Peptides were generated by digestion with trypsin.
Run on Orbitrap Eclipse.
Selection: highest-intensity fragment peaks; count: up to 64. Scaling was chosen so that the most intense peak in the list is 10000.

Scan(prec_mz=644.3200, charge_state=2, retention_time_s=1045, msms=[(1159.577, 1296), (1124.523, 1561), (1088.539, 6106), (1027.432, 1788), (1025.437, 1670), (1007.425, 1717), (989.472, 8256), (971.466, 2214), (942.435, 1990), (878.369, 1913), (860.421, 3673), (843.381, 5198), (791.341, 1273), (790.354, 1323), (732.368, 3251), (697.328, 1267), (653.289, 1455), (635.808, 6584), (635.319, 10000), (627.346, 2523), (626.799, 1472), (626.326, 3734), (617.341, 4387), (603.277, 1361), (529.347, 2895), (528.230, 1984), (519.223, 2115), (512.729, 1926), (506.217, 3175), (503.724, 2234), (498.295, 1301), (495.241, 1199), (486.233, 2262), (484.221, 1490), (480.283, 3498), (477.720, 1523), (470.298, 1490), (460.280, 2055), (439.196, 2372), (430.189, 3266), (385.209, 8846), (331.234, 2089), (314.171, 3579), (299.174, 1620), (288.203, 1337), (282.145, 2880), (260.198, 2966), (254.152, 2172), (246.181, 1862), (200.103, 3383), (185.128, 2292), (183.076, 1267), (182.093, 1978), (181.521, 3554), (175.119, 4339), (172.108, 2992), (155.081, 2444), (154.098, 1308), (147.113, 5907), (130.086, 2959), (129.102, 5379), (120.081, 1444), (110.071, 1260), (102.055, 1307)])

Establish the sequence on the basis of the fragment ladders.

The precursor at m/z 644.3200, charge 2+, has a neutral mass of 1286.625 Da.

y ions in order from the C-terminus, measured from water plus a proton (19.018):
y1 147.113: +128.095 = K
y2 246.181: +99.068 = V
y4 480.283: +234.102 = a mass that would fit A + Y, or F + S, or H + P
y5 617.341: +137.058 = H
y6 732.368: +115.027 = D
y7 860.421: +128.053 = Q
y8 989.472: +129.051 = E
y9 1088.539: +99.067 = V
y10 1159.577: +71.038 = A
Beyond the last y ion, up to the whole peptide (MH+): 128.06 = Q

b-ion ladder, read starting at the N-terminus, from a single proton (1.007):
b2 200.103: +199.096 = a mass that would fit A + Q
b3 299.174: +99.071 = V

Combined: QAVEQDH[234.102]VK. These steps give only the mass of each gap.

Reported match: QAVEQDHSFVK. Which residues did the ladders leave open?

Gap 234.102 -> SF (234.100)
Whole peptide: calculated 1286.626 Da, measured 1286.625.

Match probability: 0.99
Labelled peaks: 147.113 (y1) | 246.181 (y2) | 480.283 (y4) | 617.341 (y5) | 732.368 (y6) | 860.421 (y7) | 989.472 (y8) | 495.241 (y8^2+) | 1088.539 (y9) | 1159.577 (y10) | 200.103 (b2) | 299.174 (b3) | 129.102 (y1-18) | 130.086 (y1-17) | 971.466 (y8-18) | 486.233 (y8-18^2+) | 182.093 (b2-18) | 183.076 (b2-17) | 282.145 (b3-17) | 653.289 (b6-18) | 790.354 (b7-18) | 791.341 (b7-17) | 878.369 (b8-17) | 439.196 (b8-18^2+) | 1025.437 (b9-17) | 512.729 (b9-18^2+) | 172.108 (a2) | 635.319 (prec-18^2+) | 635.808 (prec-17^2+) | 102.055 (immonium E) | 110.071 (immonium H) | 120.081 (immonium F)